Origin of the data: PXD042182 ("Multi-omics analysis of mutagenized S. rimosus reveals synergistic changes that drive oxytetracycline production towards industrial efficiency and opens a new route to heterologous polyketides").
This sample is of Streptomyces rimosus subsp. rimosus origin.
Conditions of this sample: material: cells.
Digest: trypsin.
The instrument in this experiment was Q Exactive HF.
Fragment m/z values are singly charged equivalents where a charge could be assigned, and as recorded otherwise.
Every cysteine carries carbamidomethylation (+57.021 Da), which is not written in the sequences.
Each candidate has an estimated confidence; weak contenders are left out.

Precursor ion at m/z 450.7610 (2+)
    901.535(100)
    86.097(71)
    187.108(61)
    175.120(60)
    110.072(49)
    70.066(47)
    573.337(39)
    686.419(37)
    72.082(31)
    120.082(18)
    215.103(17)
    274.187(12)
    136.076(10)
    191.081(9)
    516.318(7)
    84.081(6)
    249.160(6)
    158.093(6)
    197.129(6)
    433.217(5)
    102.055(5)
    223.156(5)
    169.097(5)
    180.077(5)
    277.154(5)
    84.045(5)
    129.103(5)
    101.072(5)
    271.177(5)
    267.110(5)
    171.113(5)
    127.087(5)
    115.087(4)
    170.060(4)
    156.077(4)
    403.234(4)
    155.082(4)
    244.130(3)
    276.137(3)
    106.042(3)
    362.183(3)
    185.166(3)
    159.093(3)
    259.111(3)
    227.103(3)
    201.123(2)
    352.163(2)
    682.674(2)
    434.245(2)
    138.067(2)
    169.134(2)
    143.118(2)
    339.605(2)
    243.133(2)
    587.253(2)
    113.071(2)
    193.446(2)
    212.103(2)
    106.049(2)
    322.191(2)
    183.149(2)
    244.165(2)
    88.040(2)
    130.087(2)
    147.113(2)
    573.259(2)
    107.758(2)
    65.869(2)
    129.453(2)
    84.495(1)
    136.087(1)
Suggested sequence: DVLGLEVR - very strong
Modified residues: none
Chemical formula: C39H69N11O13
Calculated mass: 899.5076 Da
Precursor mass error: -0.2 ppm
Source protein: Glyoxalase-like domain protein (SRIMR7_16720, A0ABY3Z0H6)
Residues: 24-31
Neutral mass: 899.507 Da
Fragment assignments:
ion	m/z
imm L/I	86.097
a2	187.108
y1	175.120
y5	573.337
y6	686.419
imm V	72.082
b2	215.103
y2	274.187
y4	516.318
y1-NH3	158.093
imm E	102.055
imm E-H2O	84.045
internal LG	171.113
y3	403.234
internal LG-CO	143.118
internal LE	243.133
a1	88.040